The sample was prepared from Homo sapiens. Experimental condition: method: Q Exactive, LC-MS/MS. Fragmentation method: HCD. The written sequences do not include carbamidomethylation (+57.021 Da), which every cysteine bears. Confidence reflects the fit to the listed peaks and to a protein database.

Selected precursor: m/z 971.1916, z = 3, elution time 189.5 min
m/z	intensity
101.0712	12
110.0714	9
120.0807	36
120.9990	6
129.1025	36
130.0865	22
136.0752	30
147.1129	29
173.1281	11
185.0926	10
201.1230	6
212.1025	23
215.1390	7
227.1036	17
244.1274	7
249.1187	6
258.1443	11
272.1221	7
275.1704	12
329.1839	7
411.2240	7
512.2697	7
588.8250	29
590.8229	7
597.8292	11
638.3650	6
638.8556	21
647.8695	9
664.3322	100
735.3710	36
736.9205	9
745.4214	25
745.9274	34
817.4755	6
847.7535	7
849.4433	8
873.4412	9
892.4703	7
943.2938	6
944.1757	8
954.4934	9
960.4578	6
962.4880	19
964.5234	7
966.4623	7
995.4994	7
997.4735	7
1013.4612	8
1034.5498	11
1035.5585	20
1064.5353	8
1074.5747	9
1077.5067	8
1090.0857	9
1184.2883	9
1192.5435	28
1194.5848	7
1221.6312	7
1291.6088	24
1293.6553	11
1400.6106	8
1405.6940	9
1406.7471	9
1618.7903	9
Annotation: y5 = 664.3322, y6 = 735.3710, y1-H2O = 129.1025, b14-NH3 2+ = 745.9274, immonium Y = 136.0752, y1 = 147.1129, b11-H2O 2+ = 588.8250, y10 = 1192.5435, b14-H2O 2+ = 745.4214, y11 = 1291.6088, b2-H2O = 212.1025, y1-NH3 = 130.0865, b12-NH3 2+ = 638.8556, y8 = 962.4880, int(PE) = 227.1036, a1 = 101.0712, y2 = 275.1704, int(TV-CO) = 173.1281, y2-NH3 = 258.1443, b11 2+ = 597.8292, y9 = 1077.5067, b4-NH3 = 411.2240, b3 = 329.1839, int(TL) = 215.1390, b5-NH3 = 512.2697, b12-H2O 2+ = 638.3650, int(TV) = 201.1230
Matches: {"QTVVTLRNPNAVLTLVDDNLAPEYQK": "probable, 90%"}
Formula: C128H211N35O42 | Theoretical neutral mass: 2910.5451 Da | Precursor mass error: +2.7 ppm | Matched intensity: 63% | From protein: Ras GTPase-activating-like protein IQGAP2 (IQGAP2, Q13576) | Organism: Homo sapiens | Neutral mass: 2910.553 Da | Residues the ladder does not order: Q1-V3, V4-A11, V12-L15, N19-L20, P22-Y24